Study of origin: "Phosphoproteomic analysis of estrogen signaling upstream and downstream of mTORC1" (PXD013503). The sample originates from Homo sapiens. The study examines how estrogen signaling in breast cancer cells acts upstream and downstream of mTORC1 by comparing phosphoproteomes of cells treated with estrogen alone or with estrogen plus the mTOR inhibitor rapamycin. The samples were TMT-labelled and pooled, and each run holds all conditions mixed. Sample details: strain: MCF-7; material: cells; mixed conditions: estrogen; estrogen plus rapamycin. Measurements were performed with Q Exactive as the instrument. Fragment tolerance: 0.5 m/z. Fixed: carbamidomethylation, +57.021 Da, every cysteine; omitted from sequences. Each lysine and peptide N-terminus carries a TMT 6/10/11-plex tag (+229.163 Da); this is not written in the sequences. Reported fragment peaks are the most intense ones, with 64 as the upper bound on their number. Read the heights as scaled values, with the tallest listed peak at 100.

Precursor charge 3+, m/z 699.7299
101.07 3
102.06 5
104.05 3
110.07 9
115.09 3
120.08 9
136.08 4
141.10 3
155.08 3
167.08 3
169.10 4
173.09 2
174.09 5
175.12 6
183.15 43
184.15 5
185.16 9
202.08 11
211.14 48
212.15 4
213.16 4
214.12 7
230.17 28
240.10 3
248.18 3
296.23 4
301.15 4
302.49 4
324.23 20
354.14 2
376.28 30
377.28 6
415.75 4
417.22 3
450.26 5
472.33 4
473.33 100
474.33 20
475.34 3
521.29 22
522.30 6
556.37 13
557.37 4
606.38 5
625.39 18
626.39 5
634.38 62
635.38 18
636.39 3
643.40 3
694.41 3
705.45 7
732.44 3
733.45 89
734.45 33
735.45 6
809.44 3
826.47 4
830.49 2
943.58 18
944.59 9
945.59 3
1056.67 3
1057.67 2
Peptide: RDVLLFT[Phospho]LPVTSASLR, 0.70 / other, 0.30
Fragment ions:
175.12,y1
634.38,y6
733.45,y7
830.49,y8
415.75,y8^2+
943.58,y9
472.33,y9^2+
732.44,b10^2+
1056.67,b7-H3PO4
625.39,b8-H2O^2+
473.33,a2
120.08,immonium F
635.38,y6 isotope
734.45,y7 isotope
944.59,y9 isotope